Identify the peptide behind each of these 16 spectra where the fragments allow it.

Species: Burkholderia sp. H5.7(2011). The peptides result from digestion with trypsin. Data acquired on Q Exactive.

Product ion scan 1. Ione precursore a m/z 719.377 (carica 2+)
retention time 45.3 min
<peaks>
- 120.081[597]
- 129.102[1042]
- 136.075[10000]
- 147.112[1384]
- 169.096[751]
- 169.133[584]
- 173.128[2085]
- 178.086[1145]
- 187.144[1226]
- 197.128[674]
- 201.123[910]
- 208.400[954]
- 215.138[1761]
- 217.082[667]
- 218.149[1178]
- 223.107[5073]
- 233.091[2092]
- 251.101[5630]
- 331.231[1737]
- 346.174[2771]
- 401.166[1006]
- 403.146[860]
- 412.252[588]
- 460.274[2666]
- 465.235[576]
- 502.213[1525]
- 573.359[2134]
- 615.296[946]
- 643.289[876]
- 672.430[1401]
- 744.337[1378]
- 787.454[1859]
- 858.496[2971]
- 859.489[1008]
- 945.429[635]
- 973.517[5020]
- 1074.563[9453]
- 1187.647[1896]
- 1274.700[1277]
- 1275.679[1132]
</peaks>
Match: unassigned

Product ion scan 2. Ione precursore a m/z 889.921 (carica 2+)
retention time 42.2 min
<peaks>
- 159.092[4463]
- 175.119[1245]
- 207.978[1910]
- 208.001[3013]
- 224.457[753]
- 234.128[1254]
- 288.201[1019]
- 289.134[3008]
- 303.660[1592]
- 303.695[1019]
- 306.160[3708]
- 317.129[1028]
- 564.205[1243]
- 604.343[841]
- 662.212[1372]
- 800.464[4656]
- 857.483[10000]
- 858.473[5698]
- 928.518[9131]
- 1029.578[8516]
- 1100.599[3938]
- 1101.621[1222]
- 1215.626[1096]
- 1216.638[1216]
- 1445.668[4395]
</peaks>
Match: unidentified

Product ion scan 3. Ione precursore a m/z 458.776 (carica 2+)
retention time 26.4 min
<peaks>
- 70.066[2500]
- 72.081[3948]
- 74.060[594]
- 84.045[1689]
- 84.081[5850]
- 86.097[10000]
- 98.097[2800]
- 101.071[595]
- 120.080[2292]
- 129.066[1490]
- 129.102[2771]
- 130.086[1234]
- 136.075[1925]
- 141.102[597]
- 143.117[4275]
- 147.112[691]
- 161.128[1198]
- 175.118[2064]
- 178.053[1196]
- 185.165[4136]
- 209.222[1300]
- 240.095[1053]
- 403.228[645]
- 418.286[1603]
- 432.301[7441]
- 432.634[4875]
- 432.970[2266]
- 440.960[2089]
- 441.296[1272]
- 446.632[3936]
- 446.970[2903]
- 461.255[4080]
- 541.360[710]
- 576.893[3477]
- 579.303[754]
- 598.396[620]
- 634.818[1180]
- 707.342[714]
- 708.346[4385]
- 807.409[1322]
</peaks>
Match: none found

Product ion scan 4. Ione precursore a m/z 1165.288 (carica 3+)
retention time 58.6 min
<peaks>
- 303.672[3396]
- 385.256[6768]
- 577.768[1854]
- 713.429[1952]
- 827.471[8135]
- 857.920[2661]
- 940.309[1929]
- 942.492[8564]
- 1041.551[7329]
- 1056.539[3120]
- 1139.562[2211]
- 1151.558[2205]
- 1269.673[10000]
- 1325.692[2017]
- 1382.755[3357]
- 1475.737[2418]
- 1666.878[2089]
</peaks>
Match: VKAEGAQSPADVLM(+15.99)TVDVGNLLDLVDGGLTQPVR (60%)
Fragment matches: y_6 = 713.429 | y_8 = 827.471 | y_9 = 942.492 | y_10 = 1041.551 | y_12 = 1269.673 | y_13 = 1382.755 | y_16 = 1666.878 | b_21++ = 1056.539

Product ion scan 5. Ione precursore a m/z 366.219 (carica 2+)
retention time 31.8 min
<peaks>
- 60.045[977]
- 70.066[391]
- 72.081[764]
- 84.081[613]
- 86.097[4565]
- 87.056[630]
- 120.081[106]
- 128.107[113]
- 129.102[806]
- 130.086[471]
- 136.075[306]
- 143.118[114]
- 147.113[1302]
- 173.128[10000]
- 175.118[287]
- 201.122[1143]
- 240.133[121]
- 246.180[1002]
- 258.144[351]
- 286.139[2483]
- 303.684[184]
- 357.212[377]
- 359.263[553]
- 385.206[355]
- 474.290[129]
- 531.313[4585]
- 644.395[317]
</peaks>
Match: SLGDLVK (45%) / SIGDLVK (45%)
The I/L forms fit the peaks equally well.
Fragment matches, taking the likeliest candidate: y_1 = 147.113 | y_2 = 246.180 | y_3 = 359.263 | y_4 = 474.290 | y_5 = 531.313 | y_6 = 644.395 | b_2 = 201.122 | b_3 = 258.144 | y_1-H2O = 129.102 | y_1-NH3 = 130.086 | b_3-H2O = 240.133 | a_1 = 60.045 | a_2 = 173.128 | parent-H2O++ = 357.212 | LGD internal = 286.139 | GDLV internal = 385.206 | immonium V = 72.081 | immonium K-NH3 = 84.081 | immonium L/I = 86.097

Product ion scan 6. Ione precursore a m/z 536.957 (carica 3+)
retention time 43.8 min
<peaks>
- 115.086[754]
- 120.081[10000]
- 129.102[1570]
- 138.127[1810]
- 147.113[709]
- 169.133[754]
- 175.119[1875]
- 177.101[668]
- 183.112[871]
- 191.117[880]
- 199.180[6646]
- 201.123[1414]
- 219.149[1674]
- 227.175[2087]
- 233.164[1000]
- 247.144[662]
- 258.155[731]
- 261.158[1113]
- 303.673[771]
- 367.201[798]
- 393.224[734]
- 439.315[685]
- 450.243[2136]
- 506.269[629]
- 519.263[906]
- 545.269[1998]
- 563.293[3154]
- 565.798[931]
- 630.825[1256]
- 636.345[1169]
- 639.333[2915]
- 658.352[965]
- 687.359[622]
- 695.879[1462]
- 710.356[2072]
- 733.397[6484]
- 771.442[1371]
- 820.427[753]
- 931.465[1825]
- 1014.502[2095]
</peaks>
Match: not identified

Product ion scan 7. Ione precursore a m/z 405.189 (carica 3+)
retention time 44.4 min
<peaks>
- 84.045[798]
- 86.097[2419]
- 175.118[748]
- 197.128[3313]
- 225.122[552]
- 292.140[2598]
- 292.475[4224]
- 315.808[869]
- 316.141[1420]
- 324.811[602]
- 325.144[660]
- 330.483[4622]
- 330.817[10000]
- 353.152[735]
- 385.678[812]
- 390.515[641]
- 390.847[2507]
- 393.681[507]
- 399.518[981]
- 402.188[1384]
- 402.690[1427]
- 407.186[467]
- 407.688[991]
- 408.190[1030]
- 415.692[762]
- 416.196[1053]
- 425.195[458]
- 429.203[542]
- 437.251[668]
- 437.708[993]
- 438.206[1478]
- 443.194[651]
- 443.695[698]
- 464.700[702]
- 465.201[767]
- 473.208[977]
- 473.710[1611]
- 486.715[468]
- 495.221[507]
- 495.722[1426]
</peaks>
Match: unknown

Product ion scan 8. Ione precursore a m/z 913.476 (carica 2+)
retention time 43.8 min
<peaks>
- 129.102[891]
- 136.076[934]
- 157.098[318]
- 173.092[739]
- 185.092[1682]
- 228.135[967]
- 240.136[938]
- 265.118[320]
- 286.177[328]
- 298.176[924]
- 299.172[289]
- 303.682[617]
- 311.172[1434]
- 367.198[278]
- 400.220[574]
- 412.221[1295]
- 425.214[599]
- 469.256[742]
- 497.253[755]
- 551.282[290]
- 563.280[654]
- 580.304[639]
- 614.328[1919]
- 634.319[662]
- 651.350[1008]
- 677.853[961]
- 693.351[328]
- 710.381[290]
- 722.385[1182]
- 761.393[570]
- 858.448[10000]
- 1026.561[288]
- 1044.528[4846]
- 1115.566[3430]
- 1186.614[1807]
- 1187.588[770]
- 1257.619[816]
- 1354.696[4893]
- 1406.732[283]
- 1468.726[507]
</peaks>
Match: no confident match

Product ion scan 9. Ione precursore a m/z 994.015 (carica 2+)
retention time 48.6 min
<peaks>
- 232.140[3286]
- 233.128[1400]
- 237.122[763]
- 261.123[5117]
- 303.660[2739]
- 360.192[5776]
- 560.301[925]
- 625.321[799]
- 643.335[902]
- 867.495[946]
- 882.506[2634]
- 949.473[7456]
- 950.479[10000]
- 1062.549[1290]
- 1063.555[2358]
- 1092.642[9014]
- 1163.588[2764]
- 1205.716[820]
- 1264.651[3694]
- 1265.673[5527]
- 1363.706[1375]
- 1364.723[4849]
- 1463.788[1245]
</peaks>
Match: no reliable match

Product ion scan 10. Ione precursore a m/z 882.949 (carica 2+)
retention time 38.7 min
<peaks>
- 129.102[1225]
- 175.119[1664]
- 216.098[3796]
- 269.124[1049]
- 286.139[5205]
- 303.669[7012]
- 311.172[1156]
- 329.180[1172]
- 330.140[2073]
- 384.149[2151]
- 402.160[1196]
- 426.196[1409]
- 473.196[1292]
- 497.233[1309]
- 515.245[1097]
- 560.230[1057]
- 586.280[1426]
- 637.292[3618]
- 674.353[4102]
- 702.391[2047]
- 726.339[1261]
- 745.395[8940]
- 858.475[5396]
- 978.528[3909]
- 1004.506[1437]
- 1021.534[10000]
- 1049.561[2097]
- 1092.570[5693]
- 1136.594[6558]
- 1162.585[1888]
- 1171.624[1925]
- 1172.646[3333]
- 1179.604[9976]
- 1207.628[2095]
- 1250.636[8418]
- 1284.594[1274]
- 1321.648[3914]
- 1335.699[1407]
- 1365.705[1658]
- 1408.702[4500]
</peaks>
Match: QSADALFTVSDARDLR (65%)
Fragment matches: y_1 = 175.119 | y_6 = 745.395 | y_10 = 1179.604 | b_2 = 216.098 | b_4 = 402.160 | b_5 = 473.196 | b_6 = 586.280 | y_10-NH3 = 1162.585 | b_3-H2O = 269.124 | b_4-H2O = 384.149

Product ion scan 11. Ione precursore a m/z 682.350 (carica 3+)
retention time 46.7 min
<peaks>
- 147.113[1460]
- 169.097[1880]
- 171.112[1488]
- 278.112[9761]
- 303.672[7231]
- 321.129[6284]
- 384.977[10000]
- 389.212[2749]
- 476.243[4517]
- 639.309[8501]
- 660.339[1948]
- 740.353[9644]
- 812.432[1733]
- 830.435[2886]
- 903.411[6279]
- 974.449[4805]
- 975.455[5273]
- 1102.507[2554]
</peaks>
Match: no reliable match

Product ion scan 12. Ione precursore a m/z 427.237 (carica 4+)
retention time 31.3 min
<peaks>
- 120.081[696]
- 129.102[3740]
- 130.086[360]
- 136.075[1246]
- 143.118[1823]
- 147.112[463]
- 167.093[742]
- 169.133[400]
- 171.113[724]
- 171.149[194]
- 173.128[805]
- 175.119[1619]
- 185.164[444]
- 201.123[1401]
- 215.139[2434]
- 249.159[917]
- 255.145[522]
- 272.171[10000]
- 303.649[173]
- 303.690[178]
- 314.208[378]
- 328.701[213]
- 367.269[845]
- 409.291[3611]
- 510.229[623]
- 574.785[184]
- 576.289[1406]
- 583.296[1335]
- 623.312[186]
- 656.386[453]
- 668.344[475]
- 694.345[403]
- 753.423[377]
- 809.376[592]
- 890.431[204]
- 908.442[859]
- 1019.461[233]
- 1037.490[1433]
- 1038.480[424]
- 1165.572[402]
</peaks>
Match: no peptide assigned

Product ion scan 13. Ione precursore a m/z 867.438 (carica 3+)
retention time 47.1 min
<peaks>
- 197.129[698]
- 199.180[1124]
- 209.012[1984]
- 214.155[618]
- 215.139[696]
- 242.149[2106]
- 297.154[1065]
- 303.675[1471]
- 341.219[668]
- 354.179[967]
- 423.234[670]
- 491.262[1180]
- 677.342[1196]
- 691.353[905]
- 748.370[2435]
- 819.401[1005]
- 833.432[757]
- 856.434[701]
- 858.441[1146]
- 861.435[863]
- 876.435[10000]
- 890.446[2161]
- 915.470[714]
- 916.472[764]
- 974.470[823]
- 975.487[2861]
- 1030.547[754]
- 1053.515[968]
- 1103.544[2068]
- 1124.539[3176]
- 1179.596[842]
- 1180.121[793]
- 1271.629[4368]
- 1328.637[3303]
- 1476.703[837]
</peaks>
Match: unknown

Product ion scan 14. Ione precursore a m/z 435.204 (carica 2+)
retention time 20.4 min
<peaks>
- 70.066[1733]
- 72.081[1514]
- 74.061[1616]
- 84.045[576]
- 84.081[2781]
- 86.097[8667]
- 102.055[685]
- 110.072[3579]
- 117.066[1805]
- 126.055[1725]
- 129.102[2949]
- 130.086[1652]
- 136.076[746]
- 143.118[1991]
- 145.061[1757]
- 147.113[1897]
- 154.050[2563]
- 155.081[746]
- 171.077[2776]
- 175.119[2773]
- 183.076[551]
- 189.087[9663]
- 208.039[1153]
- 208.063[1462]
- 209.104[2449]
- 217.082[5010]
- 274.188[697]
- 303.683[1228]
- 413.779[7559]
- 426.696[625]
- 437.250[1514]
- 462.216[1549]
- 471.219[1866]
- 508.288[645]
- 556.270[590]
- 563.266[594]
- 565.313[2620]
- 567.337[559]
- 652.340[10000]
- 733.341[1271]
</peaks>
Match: no peptide assigned

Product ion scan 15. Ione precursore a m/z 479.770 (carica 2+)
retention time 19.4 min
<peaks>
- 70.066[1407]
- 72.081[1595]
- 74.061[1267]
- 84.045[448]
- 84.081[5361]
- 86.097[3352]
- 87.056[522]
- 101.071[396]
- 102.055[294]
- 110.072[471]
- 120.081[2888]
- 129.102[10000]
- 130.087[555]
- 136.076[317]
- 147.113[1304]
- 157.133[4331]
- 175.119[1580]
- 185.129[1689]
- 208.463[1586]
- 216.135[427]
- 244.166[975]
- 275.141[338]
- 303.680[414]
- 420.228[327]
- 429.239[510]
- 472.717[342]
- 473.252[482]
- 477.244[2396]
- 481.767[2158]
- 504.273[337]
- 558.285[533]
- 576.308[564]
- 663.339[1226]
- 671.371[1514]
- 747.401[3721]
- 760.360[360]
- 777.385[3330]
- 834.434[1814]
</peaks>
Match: no reliable match

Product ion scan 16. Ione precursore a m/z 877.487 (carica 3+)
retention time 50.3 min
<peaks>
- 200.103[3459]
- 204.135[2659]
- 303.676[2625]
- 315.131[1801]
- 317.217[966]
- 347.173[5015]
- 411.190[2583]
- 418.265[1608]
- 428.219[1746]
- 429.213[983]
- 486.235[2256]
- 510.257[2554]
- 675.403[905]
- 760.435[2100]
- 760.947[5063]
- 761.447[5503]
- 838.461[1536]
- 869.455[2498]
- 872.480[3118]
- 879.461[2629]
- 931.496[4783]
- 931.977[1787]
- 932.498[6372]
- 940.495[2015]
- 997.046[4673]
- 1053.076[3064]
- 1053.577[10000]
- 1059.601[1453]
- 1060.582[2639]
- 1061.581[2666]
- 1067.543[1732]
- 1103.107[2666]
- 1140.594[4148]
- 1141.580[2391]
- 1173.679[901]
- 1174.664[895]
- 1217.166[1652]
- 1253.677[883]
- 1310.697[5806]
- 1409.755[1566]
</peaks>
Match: not identified
Seems to contain ions of: QAFVGLSSQYGTVTLGK (2+, m/z 878.48): b_2 = 200.103 | y_2 = 204.135 | y_3 = 317.217 | b_3 = 347.173 | y_4 = 418.265 | y_7 = 675.403 | y_8 = 838.461 | y_11 = 1140.594 | y_12 = 1253.677 | y_13 = 1310.697 | y_14 = 1409.755